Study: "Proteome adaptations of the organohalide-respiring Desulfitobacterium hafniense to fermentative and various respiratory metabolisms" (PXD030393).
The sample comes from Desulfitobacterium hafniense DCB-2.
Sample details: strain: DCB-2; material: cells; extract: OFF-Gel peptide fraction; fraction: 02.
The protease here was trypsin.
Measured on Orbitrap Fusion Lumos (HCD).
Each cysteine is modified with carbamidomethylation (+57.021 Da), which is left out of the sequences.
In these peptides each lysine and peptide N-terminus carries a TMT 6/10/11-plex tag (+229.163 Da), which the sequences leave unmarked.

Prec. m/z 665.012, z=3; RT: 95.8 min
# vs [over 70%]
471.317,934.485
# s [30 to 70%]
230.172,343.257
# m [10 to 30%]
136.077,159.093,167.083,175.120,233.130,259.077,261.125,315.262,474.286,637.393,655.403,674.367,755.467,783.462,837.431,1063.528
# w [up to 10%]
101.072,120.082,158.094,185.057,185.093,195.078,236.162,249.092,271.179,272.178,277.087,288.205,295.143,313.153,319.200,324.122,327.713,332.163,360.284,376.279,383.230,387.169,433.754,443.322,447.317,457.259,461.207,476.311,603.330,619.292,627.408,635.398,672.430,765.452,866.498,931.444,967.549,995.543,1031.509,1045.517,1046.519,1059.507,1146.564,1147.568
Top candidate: IQPSQM[Oxidation]EPYAEWLR (confidence 99%)
PTMs: oxidation on M6; Intensity explained: 85%; Bonds covered: 12 of 13; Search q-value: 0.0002; Protein match: Extracellular solute-binding protein family 1 (Dhaf_2627, B8FVE4); Residues: 231-244; Measured neutral mass: 1992.014 Da; Residues the ladder does not order: P3-S4
Ion assignments: 101.072 immonium Q, 136.077 immonium Y, 158.094 y1-NH3, 159.093 immonium W, 167.083 internal PS-H2O, 175.120 y1, 185.093 internal PS, 230.172 intact tag, 233.130 internal PY-CO, 249.092 internal M[Oxidation]E-CO, 259.077 internal M[Oxidation]E-H2O, 261.125 internal PY, 271.179 y2-NH3, 277.087 internal M[Oxidation]E, 288.205 y2, 295.143 internal QPS-H2O, 313.153 internal QPS, 315.262 a1, 332.163 internal PYA, 343.257 b1, 387.169 internal AEW, 443.322 a2, 457.259 y3-NH3, 461.207 internal EPYA, 471.317 b2, 474.286 y3, 603.330 y4, 627.408 a4, 637.393 b4-H2O, 655.403 b4, 674.367 y5, 755.467 a5, 765.452 b5-H2O, 783.462 b5, 837.431 y6, 866.498 b6-CH4SO, 934.485 y7, 995.543 b7-CH4SO, 1045.517 y8-H2O, 1046.519 y8-H2O+i, 1063.528 y8, 1146.564 y9-CH4SO, 1147.568 y9-CH4SO+i